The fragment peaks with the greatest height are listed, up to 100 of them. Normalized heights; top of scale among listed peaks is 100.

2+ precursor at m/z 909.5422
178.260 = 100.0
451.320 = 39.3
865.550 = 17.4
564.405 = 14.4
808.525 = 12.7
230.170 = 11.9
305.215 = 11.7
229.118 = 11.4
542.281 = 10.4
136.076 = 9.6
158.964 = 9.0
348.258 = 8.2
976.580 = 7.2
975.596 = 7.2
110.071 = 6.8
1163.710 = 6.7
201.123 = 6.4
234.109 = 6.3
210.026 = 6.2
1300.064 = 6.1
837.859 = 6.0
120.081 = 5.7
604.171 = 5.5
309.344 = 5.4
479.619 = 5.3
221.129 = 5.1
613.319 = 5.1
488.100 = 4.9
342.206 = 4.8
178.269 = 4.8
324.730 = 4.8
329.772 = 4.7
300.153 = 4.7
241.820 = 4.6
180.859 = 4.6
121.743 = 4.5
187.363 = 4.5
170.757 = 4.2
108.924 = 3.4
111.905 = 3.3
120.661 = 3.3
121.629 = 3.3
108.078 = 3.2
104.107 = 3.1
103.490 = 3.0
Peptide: VEIEAIAVQGPFIK[+304.2071]
Confidence: 99%
Modifications: a TMTpro tag on K14
Mass error: +4.1 ppm
From protein: 2-iminobutanoate/2-iminopropanoate deaminase (Rida, P52760)
Residues: 121-134
Protein's organism: Mus musculus
Ions assigned: imm(F) (120.08), a(2) (201.12), b(2) (229.12), tag ion (305.22), b(3) (342.21), y(1) (451.32), b(5) (542.28), y(2) (564.41), y(4) (808.53), y(5) (865.55), y(6)-17 (976.58), y(8) (1163.71)

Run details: Sample origin: Mus musculus. The sample: material: heart. Digestion was done with trypsin. Acquired on Orbitrap Fusion Lumos with HCD.